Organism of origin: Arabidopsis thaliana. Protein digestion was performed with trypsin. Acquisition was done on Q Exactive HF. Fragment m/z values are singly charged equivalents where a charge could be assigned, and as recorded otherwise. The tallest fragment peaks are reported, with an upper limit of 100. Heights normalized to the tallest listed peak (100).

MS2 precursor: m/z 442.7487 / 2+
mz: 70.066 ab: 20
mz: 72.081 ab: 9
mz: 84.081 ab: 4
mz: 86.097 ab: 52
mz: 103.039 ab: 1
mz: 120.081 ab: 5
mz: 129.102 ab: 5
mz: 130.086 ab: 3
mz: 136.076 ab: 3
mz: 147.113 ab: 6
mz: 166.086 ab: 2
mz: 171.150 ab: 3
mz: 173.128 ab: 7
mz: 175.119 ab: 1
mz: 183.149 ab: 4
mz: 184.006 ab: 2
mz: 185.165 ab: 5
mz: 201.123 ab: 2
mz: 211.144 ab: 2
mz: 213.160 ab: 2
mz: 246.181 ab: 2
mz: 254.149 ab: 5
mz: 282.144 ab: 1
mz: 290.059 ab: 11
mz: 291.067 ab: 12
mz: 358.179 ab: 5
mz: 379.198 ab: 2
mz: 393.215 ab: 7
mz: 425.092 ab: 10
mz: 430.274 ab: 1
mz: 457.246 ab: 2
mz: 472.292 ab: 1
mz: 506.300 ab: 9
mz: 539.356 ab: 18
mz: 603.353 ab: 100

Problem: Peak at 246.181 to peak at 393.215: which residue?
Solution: gap=147.034; residue=methionine (M) with oxidation; residue mass=147.035

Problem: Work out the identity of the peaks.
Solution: 70.066 imm(P), 72.081 imm(V), 84.081 imm(K-NH3), 86.097 imm(L/I), 129.102 y1-H2O, 130.086 y1-NH3, 147.113 y1, 183.149 int(LP-CO), 211.144 int(LP), 246.181 y2, 254.149 a3, 282.144 b3, 358.179 int(PLM[Oxidation]), 379.198 b4, 393.215 y3, 457.246 int(PLM[Oxidation]V), 506.300 y4, 539.356 y5-CH4SO, 603.353 y5

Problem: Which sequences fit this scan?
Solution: [Gln->pyro-Glu]-QGLPLM[Oxidation]VK
How sure: confident
Also possible: none in contention

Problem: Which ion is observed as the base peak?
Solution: The ion at m/z 603.353 is y5, corresponding to the last 5 residues (PLMVK), charge 1+.

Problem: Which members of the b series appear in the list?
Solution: b3 and b4.